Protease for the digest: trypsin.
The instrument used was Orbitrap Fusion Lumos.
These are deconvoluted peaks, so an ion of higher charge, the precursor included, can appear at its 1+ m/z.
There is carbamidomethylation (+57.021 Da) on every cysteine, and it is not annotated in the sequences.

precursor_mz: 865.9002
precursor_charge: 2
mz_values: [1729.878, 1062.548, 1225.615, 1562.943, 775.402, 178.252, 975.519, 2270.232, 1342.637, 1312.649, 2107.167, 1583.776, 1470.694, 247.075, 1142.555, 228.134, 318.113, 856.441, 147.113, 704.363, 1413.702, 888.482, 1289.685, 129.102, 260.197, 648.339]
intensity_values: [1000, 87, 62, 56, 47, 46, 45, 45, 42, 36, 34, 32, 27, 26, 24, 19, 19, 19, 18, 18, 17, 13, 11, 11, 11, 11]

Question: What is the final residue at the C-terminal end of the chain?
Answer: Arginine, i.e. R.

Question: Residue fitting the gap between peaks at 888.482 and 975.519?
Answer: The spacing comes out at 87.037. That corresponds to serine (S), residue mass 87.032.

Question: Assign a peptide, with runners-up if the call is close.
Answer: MDATSYSSIASEFGVR[+10.0083] - 99%

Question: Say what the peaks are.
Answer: 704.36 [y6] | 775.40 [y7] | 888.48 [y8] | 975.52 [y9] | 1062.55 [y10] | 1225.62 [y11] | 1312.65 [y12] | 1413.70 [y13] | 247.08 [b2] | 318.11 [b3]